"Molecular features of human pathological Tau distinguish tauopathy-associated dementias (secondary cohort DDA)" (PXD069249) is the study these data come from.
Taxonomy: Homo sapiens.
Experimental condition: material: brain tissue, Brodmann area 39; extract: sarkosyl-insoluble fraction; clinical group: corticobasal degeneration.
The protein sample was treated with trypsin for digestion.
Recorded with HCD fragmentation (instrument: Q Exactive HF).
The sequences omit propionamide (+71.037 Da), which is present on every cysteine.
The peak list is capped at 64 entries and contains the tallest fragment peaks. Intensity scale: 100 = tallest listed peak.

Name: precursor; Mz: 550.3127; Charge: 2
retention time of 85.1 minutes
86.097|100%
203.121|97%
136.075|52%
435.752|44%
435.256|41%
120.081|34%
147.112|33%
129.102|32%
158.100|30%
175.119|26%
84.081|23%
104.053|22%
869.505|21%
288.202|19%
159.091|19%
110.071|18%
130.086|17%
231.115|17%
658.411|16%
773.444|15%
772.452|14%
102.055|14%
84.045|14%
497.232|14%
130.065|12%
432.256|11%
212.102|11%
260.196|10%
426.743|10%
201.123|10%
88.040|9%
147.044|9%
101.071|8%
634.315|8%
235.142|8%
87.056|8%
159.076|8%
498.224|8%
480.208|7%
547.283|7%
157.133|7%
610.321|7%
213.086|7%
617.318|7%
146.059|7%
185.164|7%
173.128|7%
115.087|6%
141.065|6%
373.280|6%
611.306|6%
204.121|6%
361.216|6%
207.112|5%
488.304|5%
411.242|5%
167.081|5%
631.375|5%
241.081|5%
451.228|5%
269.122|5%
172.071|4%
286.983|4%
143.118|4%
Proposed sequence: MVPNGLDILK
ID confidence: 99%
Formula: C49H86N12O14S
Intensity explained: 52%
Bonds covered: 7 of 9
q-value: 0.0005
Precursor neutral mass: 1098.611 Da
Peak annotations: imm K-NH3 at 84.081 | imm L/I at 86.097 | imm N at 87.056 | imm D at 88.040 | imm M at 104.053 | y1-H2O at 129.102 | y1-NH3 at 130.086 | y1 at 147.112 | internal NG at 172.071 | a2 at 203.121 | a2 isotope at 204.121 | internal PN at 212.102 | b2 at 231.115 | y2 at 260.196 | internal PNG at 269.122 | y3 at 373.280 | y8-NH3++ at 426.743 | y8++ at 435.256 | y4 at 488.304 | internal PNGLD at 497.232 | internal PNGLDI at 610.321 | y6 at 658.411 | y7 at 772.452 | y8 at 869.505